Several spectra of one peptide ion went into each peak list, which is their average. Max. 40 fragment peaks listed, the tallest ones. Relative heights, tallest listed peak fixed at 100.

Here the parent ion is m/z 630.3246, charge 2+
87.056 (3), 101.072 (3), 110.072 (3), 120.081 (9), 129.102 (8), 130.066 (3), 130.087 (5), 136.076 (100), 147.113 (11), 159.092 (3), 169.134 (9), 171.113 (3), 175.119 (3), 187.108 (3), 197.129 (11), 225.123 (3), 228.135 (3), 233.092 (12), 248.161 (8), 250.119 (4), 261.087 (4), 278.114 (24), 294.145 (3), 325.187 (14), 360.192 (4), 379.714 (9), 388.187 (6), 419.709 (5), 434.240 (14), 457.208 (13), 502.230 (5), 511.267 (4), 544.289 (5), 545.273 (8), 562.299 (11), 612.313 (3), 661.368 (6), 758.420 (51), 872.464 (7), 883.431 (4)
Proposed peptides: {"Q[Gln->pyro-Glu]LYNPVQWTK": "secure"}
Formula: C60H86N14O16; Intensity explained: 82%; Bond coverage: 8 of 9
Marked peaks: 147.113 is y1, 248.161 is y2, 434.240 is y3, 562.299 is y4, 661.368 is y5, 758.420 is y6, 379.714 is y6 2+, 872.464 is y7, 225.123 is b2, 388.187 is b3, 502.230 is b4, 129.102 is y1-H2O, 130.087 is y1-NH3, 544.289 is y4-H2O, 545.273 is y4-NH3, 197.129 is a2, 360.192 is a3, 228.135 is internal-VQ, 250.119 is internal-YN-CO, 278.114 is internal-YN, 325.187 is internal-PVQ, 511.267 is internal-PVQW, 612.313 is internal-PVQWT, 87.056 is immonium N, 101.072 is immonium Q, 136.076 is immonium Y, 159.092 is immonium W

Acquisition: Organism(s): Escherichia coli. How were the ions fragmented? By HCD.